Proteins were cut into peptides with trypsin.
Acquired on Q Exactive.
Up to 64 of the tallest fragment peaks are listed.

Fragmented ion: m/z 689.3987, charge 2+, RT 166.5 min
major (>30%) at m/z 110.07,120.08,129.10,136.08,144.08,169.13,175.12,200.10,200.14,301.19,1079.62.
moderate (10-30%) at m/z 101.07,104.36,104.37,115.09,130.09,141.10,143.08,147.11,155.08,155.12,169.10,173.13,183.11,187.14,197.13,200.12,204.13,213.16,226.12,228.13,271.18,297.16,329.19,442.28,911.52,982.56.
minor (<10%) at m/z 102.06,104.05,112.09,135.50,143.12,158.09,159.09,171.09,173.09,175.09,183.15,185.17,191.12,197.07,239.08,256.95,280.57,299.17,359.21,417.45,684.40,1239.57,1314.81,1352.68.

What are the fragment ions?
y1 +R (175.12) | y3 +PG (329.19) | y4 +L (442.28) | y6 +Q(+0.98)L (684.40) | y9 +GAV (911.52) | y10 +A (982.56) | y11 +P (1079.62) | b2 +AA (143.08) | b3 +G (200.10) | b4 +V (299.17) | y1-NH3 (158.09) | a2 (115.09) | a4 (271.18) | imm. R-NH3 (112.09)

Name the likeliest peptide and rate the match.
1) AAGVPAGAVQ(+0.98)LLPGR (high)

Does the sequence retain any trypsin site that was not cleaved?
Zero missed sites.

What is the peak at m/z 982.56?
Peak at m/z 982.56, assigned y10: the last 10 residues (AGAVQLLPGR), charge 1+.

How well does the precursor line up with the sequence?
Error +3.8 ppm vs. calculated m/z 689.3961.